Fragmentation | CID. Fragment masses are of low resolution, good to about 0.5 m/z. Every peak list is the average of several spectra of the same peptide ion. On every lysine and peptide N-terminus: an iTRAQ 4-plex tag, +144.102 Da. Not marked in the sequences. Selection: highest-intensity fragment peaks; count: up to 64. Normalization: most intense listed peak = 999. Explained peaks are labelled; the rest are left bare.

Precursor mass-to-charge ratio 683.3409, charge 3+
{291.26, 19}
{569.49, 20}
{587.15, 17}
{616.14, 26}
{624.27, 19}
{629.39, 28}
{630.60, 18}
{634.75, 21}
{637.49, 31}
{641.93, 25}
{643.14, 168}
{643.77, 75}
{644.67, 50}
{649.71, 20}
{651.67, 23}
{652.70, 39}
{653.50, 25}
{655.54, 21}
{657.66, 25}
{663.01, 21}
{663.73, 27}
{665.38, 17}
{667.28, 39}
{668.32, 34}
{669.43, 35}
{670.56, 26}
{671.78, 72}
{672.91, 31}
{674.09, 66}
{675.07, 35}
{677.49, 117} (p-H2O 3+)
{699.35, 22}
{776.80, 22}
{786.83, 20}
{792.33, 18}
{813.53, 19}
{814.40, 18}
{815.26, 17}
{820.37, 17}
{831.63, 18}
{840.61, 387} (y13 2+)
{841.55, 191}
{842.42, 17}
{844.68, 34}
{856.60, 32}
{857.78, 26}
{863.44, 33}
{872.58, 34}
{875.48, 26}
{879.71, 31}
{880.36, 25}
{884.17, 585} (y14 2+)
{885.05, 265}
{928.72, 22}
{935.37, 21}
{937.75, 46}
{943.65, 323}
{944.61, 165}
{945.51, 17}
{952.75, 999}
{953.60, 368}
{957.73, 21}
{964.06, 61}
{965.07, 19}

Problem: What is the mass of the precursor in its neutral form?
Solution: 2047.001 Da, found by subtracting 1.00728 from the m/z and multiplying the difference by 3.

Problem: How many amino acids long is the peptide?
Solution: It contains 15 residues.

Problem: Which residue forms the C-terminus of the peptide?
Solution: R, that is, arginine.

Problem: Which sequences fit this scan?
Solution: HSPFFAGYRPQFYMR
Probability: 99%

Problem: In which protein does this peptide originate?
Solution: Elongation factor Tu, chloroplastic (TUFA, P17745), residues 397 to 411.